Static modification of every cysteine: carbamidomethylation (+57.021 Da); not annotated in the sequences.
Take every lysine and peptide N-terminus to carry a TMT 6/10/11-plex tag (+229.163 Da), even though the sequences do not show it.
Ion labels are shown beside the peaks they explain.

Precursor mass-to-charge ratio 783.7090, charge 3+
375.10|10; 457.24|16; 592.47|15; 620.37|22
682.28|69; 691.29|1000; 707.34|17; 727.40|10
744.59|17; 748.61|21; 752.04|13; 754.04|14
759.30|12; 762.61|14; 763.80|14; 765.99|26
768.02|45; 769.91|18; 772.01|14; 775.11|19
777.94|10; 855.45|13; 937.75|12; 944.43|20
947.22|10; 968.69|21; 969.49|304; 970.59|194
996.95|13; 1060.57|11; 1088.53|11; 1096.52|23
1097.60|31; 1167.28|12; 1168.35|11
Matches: unknown
Measured neutral mass: 2348.105 Da

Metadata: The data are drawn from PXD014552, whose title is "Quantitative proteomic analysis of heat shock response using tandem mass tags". Organism of origin: Saccharomyces cerevisiae. Sample details: run type: fraction series; method: TMT 2-plex, multinotch SPS-MS3, Orbitrap Fusion; fraction: super-fraction 12. Low-resolution MS/MS; allow 0.5 m/z on fragment masses.